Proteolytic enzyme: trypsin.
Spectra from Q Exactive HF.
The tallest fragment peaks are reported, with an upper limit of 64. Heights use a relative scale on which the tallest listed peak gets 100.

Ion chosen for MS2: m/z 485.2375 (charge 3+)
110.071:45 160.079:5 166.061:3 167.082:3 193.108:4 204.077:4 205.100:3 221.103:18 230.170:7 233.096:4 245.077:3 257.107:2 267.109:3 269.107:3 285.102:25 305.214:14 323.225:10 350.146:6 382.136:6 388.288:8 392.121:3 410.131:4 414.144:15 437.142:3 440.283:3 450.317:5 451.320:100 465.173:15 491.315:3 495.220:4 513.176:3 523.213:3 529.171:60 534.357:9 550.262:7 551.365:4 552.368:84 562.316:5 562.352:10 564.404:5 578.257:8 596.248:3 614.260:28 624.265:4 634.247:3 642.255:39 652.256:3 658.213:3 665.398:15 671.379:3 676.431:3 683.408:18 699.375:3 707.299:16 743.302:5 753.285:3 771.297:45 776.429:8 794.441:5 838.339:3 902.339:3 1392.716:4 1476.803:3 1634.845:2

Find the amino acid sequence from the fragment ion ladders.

Given a precursor m/z of 485.2375 and a charge of 3+, the neutral mass equals 1452.691 Da.

y ladder from the C-terminus, baseline water + proton = 19.018:
y1 451.320: +432.302 = K(+304.21)
y2 552.368: +101.048 = T
y3 683.408: +131.040 = M
Delta mass, final y ion to intact peptide (MH+): 770.29 = a gap that this step does not resolve

Reading the b ions from the N-terminus, with a proton (1.007) as the start:
b2 285.102: +284.095 = possibly H + M(+15.99) (order not shown)
b3 414.144: +129.042 = E
b4 529.171: +115.027 = D
b5 642.255: +113.084 = L/I
b6 771.297: +129.042 = E
b7 902.339: +131.042 = M
The last b ion falls 533.35 short of MH+ minus water, which corresponds to possibly K(+304.21) + T (order not shown)

So far the sequence reads <284.095>EDLEMTK[TMTpro], with masses in place of the unread parts. I and L are not distinguished.

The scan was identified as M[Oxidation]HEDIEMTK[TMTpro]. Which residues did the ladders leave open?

M[Oxidation]H weighs 284.094, for the gap of 284.095.
The peptide's calculated mass is 1452.691 Da.

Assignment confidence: fairly confident, 95%
Identified fragments:
110.071,Imm-H
205.100,internal-MT-CO
221.103,b2-CH4SO
233.096,internal-MT
245.077,internal-ED
257.107,a2
267.109,internal-HE
285.102,b2
305.214,whole tag
350.146,b3-CH4SO
382.136,internal-HED
414.144,b3
451.320,y1
465.173,b4-CH4SO
495.220,internal-HEDI
529.171,b4
534.357,y2-H2O
552.368,y2
578.257,b5-CH4SO
614.260,a5
642.255,b5
665.398,y3-H2O
683.408,y3
707.299,b6-CH4SO
743.302,a6
753.285,b6-H2O
771.297,b6
794.441,y4-H2O
838.339,b7-CH4SO
902.339,b7